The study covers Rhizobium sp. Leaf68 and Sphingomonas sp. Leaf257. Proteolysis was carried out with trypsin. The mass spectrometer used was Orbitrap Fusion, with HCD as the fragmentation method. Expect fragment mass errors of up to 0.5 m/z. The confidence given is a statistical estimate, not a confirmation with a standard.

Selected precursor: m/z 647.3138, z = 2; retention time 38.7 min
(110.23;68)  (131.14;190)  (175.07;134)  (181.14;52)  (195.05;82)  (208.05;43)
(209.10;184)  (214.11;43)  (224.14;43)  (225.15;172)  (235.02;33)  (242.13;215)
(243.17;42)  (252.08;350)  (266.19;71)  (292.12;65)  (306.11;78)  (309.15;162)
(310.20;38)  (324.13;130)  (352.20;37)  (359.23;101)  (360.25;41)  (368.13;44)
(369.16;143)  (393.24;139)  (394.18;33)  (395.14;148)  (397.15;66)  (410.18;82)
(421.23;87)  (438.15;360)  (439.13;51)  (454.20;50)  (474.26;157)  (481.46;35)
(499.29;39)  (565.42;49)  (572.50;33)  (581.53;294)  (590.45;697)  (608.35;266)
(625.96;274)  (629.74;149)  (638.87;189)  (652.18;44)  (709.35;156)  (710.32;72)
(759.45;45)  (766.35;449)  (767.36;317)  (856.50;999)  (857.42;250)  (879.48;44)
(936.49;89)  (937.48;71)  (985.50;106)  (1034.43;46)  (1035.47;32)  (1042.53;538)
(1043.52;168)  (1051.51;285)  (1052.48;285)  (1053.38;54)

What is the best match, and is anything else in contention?
  [Carbamyl]-AHGEPLGDDAIR, strong

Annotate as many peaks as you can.
175.07 = y1+ | 359.23 = y3+ | 474.26 = y4+ | 324.13 = y6++ | 759.45 = y7+ | 856.50 = y8+ | 985.50 = y9+ | 1042.53 = y10+ | 590.45 = y11++ | 252.08 = b2+ | 309.15 = b3+ | 438.15 = b4+ | 581.53 = y11-H2O++ | 292.12 = b3-NH3+ | 224.14 = a2+ | 410.18 = a4+ | 110.23 = immonium H | 439.13 = b4+ iso1 | 857.42 = y8+ iso1 | 1043.52 = y10+ iso1